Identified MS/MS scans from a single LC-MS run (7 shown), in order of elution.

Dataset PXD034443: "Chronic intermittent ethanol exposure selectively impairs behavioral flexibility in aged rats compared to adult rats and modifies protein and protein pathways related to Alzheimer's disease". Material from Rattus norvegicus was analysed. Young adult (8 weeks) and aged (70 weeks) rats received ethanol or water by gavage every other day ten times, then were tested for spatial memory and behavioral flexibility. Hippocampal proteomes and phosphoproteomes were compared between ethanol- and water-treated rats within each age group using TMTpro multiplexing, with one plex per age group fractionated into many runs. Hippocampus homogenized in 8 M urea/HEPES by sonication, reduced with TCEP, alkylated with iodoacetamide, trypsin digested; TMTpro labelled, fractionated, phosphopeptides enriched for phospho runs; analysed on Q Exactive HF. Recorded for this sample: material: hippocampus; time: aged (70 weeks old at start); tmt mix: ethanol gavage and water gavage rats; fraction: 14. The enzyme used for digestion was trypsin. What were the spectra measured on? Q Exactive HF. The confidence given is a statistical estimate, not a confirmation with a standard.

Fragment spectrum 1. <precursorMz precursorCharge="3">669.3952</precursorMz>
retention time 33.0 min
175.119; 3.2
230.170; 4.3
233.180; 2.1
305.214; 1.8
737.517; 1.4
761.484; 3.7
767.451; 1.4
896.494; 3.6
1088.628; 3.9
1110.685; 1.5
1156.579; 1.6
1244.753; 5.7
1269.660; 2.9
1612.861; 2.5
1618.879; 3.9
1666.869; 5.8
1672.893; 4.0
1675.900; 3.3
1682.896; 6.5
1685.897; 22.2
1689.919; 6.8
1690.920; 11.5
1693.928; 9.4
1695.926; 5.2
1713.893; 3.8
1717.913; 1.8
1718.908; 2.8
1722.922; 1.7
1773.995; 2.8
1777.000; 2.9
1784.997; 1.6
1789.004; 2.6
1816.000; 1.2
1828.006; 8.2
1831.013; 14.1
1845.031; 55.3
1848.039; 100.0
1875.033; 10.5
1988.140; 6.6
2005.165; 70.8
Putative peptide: (tmtpro)-K(tmtpro)LMEEC(cam)K(tmtpro)R (confidence 90%)
Assigned peaks:
175.119; 3.2 [y(1)]
230.170; 4.3 [?]
233.180; 2.1 [?]
305.214; 1.8 [tag ion]
737.517; 1.4 [b(1)]
761.484; 3.7 [?]
767.451; 1.4 [y(3)]
896.494; 3.6 [y(4)]
1088.628; 3.9 [?]
1110.685; 1.5 [b(4)]
1156.579; 1.6 [y(6)]
1244.753; 5.7 [?]
1269.660; 2.9 [y(7)]
1612.861; 2.5 [?]
1618.879; 3.9 [?]
1666.869; 5.8 [?]
1672.893; 4.0 [?]
1675.900; 3.3 [?]
1682.896; 6.5 [?]
1685.897; 22.2 [?]
1689.919; 6.8 [?]
1690.920; 11.5 [?]
1693.928; 9.4 [?]
1695.926; 5.2 [?]
1713.893; 3.8 [?]
1717.913; 1.8 [?]
1718.908; 2.8 [?]
1722.922; 1.7 [?]
1773.995; 2.8 [?]
1777.000; 2.9 [?]
1784.997; 1.6 [?]
1789.004; 2.6 [?]
1816.000; 1.2 [?]
1828.006; 8.2 [?]
1831.013; 14.1 [?]
1845.031; 55.3 [?]
1848.039; 100.0 [?]
1875.033; 10.5 [?]
1988.140; 6.6 [?]
2005.165; 70.8 [?]

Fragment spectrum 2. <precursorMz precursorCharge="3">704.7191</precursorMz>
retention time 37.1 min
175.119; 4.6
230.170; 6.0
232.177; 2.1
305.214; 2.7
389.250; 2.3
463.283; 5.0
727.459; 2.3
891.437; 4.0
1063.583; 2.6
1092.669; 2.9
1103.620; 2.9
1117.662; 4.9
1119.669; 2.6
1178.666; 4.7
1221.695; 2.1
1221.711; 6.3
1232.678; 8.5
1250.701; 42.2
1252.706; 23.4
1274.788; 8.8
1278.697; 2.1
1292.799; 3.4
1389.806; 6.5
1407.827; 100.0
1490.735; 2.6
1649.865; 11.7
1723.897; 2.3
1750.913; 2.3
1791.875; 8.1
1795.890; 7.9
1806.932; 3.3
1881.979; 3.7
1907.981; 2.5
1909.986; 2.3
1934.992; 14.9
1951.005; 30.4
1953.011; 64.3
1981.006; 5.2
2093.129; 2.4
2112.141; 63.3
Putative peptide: (tmtpro)-GTPSEDEAK(tmtpro)AETIR (confidence 90%)
Assigned peaks:
175.119; 4.6 [y(1)]
230.170; 6.0 [?]
232.177; 2.1 [?]
305.214; 2.7 [tag ion]
389.250; 2.3 [y(3)]
463.283; 5.0 [b(2)]
727.459; 2.3 [?]
891.437; 4.0 [b(6)]
1063.583; 2.6 [?]
1092.669; 2.9 [y(7)]
1103.620; 2.9 [?]
1117.662; 4.9 [?]
1119.669; 2.6 [?]
1178.666; 4.7 [?]
1221.695; 2.1 [?]
1221.711; 6.3 [y(8)]
1232.678; 8.5 [?]
1250.701; 42.2 [?]
1252.706; 23.4 [?]
1274.788; 8.8 [?]
1278.697; 2.1 [?]
1292.799; 3.4 [?]
1389.806; 6.5 [?]
1407.827; 100.0 [?]
1490.735; 2.6 [?]
1649.865; 11.7 [y(12)]
1723.897; 2.3 [b(11)]
1750.913; 2.3 [y(13)]
1791.875; 8.1 [?]
1795.890; 7.9 [?]
1806.932; 3.3 [b(12)-H2O]
1881.979; 3.7 [?]
1907.981; 2.5 [?]
1909.986; 2.3 [?]
1934.992; 14.9 [?]
1951.005; 30.4 [?]
1953.011; 64.3 [?]
1981.006; 5.2 [?]
2093.129; 2.4 [?]
2112.141; 63.3 [p]

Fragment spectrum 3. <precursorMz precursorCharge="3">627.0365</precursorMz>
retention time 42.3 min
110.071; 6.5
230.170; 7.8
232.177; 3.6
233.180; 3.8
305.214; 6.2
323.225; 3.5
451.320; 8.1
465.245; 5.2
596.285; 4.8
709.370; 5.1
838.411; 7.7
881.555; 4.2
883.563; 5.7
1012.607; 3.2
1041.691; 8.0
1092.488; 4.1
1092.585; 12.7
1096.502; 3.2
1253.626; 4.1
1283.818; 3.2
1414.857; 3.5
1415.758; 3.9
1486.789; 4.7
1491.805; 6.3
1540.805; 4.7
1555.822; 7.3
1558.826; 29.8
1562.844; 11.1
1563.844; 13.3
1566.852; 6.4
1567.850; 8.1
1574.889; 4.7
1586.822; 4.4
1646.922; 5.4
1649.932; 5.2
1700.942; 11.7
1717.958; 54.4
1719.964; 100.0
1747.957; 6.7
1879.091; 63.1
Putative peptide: (tmtpro)-C(cam)MLEGTK(tmtpro)K(tmtpro) (confidence 90%)
Assigned peaks:
110.071; 6.5 [?]
230.170; 7.8 [?]
232.177; 3.6 [?]
233.180; 3.8 [?]
305.214; 6.2 [tag ion]
323.225; 3.5 [?]
451.320; 8.1 [y(1)]
465.245; 5.2 [b(1)]
596.285; 4.8 [b(2)]
709.370; 5.1 [b(3)]
838.411; 7.7 [b(4)]
881.555; 4.2 [?]
883.563; 5.7 [?]
1012.607; 3.2 [?]
1041.691; 8.0 [y(4)]
1092.488; 4.1 [?]
1092.585; 12.7 [?]
1096.502; 3.2 [?]
1253.626; 4.1 [?]
1283.818; 3.2 [y(6)]
1414.857; 3.5 [y(7)]
1415.758; 3.9 [?]
1486.789; 4.7 [?]
1491.805; 6.3 [?]
1540.805; 4.7 [?]
1555.822; 7.3 [?]
1558.826; 29.8 [?]
1562.844; 11.1 [?]
1563.844; 13.3 [?]
1566.852; 6.4 [?]
1567.850; 8.1 [?]
1574.889; 4.7 [?]
1586.822; 4.4 [?]
1646.922; 5.4 [?]
1649.932; 5.2 [?]
1700.942; 11.7 [?]
1717.958; 54.4 [?]
1719.964; 100.0 [?]
1747.957; 6.7 [?]
1879.091; 63.1 [p]

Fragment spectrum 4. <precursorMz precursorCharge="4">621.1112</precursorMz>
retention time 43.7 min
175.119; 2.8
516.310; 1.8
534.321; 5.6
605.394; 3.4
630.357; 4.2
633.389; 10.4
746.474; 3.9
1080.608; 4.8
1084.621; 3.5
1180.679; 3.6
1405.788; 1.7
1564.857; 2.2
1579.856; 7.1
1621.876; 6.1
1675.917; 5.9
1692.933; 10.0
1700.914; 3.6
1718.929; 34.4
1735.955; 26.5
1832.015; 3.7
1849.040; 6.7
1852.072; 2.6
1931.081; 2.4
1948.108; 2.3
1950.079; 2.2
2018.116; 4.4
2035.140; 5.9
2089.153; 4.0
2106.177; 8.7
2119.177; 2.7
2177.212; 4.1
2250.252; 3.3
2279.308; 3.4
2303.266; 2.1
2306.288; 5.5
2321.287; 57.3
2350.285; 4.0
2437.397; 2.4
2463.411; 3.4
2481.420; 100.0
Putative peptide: (tmtpro)-AASVIPGSASRPTPVRPSLSAR (confidence 90%)
Assigned peaks:
175.119; 2.8 [y(1)]
516.310; 1.8 [b(3)-H2O]
534.321; 5.6 [b(3)]
605.394; 3.4 [a(4)]
630.357; 4.2 [y(6)]
633.389; 10.4 [b(4)]
746.474; 3.9 [b(5)]
1080.608; 4.8 [?]
1084.621; 3.5 [?]
1180.679; 3.6 [y(11)]
1405.788; 1.7 [?]
1564.857; 2.2 [y(15)-NH3]
1579.856; 7.1 [?]
1621.876; 6.1 [y(16)-NH3]
1675.917; 5.9 [?]
1692.933; 10.0 [?]
1700.914; 3.6 [?]
1718.929; 34.4 [y(17)-NH3]
1735.955; 26.5 [y(17)]
1832.015; 3.7 [y(18)-NH3]
1849.040; 6.7 [y(18)]
1852.072; 2.6 [b(16)]
1931.081; 2.4 [?]
1948.108; 2.3 [y(19)]
1950.079; 2.2 [?]
2018.116; 4.4 [?]
2035.140; 5.9 [y(20)]
2089.153; 4.0 [y(21)-NH3]
2106.177; 8.7 [y(21)]
2119.177; 2.7 [?]
2177.212; 4.1 [?]
2250.252; 3.3 [?]
2279.308; 3.4 [?]
2303.266; 2.1 [?]
2306.288; 5.5 [?]
2321.287; 57.3 [?]
2350.285; 4.0 [?]
2437.397; 2.4 [?]
2463.411; 3.4 [?]
2481.420; 100.0 [p]

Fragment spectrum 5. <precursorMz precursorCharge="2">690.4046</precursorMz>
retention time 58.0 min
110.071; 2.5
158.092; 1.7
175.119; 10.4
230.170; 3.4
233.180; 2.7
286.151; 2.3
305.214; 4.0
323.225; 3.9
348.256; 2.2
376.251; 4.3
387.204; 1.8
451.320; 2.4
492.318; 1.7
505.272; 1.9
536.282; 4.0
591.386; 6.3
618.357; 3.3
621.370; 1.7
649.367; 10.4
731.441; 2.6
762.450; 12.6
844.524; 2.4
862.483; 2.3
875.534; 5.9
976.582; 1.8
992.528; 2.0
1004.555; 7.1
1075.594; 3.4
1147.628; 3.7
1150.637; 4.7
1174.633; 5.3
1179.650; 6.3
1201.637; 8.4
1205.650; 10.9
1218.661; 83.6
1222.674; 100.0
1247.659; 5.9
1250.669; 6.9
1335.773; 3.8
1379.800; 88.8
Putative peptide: (tmtpro)-AC(cam)LILTTQR (confidence 99%)
Assigned peaks:
110.071; 2.5 [?]
158.092; 1.7 [y(1)-NH3]
175.119; 10.4 [y(1)]
230.170; 3.4 [?]
233.180; 2.7 [?]
286.151; 2.3 [y(2)-NH3]
305.214; 4.0 [tag ion]
323.225; 3.9 [?]
348.256; 2.2 [a(1)]
376.251; 4.3 [b(1)]
387.204; 1.8 [?]
451.320; 2.4 [?]
492.318; 1.7 [?]
505.272; 1.9 [y(4)]
536.282; 4.0 [b(2)]
591.386; 6.3 [?]
618.357; 3.3 [y(5)]
621.370; 1.7 [a(3)]
649.367; 10.4 [b(3)]
731.441; 2.6 [y(6)]
762.450; 12.6 [b(4)]
844.524; 2.4 [y(7)]
862.483; 2.3 [?]
875.534; 5.9 [b(5)]
976.582; 1.8 [b(6)]
992.528; 2.0 [?]
1004.555; 7.1 [y(8)]
1075.594; 3.4 [?]
1147.628; 3.7 [?]
1150.637; 4.7 [?]
1174.633; 5.3 [?]
1179.650; 6.3 [?]
1201.637; 8.4 [?]
1205.650; 10.9 [?]
1218.661; 83.6 [?]
1222.674; 100.0 [?]
1247.659; 5.9 [?]
1250.669; 6.9 [?]
1335.773; 3.8 [?]
1379.800; 88.8 [p]

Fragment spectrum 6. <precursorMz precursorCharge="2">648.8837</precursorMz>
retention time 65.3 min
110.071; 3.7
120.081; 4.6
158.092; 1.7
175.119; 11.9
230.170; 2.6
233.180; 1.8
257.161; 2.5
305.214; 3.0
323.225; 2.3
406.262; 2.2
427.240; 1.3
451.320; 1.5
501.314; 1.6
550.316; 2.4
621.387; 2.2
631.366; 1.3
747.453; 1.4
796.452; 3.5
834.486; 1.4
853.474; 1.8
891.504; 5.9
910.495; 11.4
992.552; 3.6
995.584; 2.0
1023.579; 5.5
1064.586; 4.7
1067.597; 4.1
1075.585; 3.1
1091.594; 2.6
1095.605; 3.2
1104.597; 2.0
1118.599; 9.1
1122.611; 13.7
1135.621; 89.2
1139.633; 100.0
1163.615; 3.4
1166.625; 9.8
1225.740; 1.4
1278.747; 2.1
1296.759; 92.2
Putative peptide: (tmtpro)-TGSVFGGLVR (confidence 90%)
Assigned peaks:
110.071; 3.7 [?]
120.081; 4.6 [F immonium]
158.092; 1.7 [y(1)-NH3]
175.119; 11.9 [y(1)]
230.170; 2.6 [?]
233.180; 1.8 [?]
257.161; 2.5 [y(2)-NH3]
305.214; 3.0 [tag ion]
323.225; 2.3 [?]
406.262; 2.2 [b(1)]
427.240; 1.3 [?]
451.320; 1.5 [?]
501.314; 1.6 [y(5)]
550.316; 2.4 [b(3)]
621.387; 2.2 [?]
631.366; 1.3 [?]
747.453; 1.4 [y(7)]
796.452; 3.5 [b(5)]
834.486; 1.4 [y(8)]
853.474; 1.8 [b(6)]
891.504; 5.9 [y(9)]
910.495; 11.4 [b(7)]
992.552; 3.6 [?]
995.584; 2.0 [a(8)]
1023.579; 5.5 [b(8)]
1064.586; 4.7 [?]
1067.597; 4.1 [?]
1075.585; 3.1 [?]
1091.594; 2.6 [?]
1095.605; 3.2 [?]
1104.597; 2.0 [?]
1118.599; 9.1 [?]
1122.611; 13.7 [?]
1135.621; 89.2 [?]
1139.633; 100.0 [?]
1163.615; 3.4 [?]
1166.625; 9.8 [?]
1225.740; 1.4 [?]
1278.747; 2.1 [?]
1296.759; 92.2 [p]

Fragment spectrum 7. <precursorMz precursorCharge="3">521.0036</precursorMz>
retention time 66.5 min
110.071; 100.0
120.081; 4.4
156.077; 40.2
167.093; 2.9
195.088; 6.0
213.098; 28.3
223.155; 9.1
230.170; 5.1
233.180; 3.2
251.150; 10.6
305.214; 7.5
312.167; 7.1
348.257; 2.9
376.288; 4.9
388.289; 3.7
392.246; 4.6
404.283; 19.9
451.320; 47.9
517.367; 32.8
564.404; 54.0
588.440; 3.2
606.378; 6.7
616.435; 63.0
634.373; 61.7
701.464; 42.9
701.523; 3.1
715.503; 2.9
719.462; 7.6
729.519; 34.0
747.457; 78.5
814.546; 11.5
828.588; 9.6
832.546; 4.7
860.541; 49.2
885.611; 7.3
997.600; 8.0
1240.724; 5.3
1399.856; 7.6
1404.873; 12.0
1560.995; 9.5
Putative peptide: (tmtpro)-SELLLHLK(tmtpro) (confidence 99%)
Assigned peaks:
110.071; 100.0 [H immonium]
120.081; 4.4 [?]
156.077; 40.2 [?]
167.093; 2.9 [?]
195.088; 6.0 [?]
213.098; 28.3 [?]
223.155; 9.1 [LH-CO internal]
230.170; 5.1 [?]
233.180; 3.2 [?]
251.150; 10.6 [LH internal]
305.214; 7.5 [tag ion]
312.167; 7.1 [?]
348.257; 2.9 [?]
376.288; 4.9 [?]
388.289; 3.7 [?]
392.246; 4.6 [b(1)]
404.283; 19.9 [?]
451.320; 47.9 [y(1)]
517.367; 32.8 [?]
564.404; 54.0 [y(2)]
588.440; 3.2 [?]
606.378; 6.7 [a(3)]
616.435; 63.0 [?]
634.373; 61.7 [b(3)]
701.464; 42.9 [y(3)]
701.523; 3.1 [?]
715.503; 2.9 [?]
719.462; 7.6 [a(4)]
729.519; 34.0 [?]
747.457; 78.5 [b(4)]
814.546; 11.5 [y(4)]
828.588; 9.6 [?]
832.546; 4.7 [a(5)]
860.541; 49.2 [b(5)]
885.611; 7.3 [?]
997.600; 8.0 [b(6)]
1240.724; 5.3 [?]
1399.856; 7.6 [?]
1404.873; 12.0 [?]
1560.995; 9.5 [p]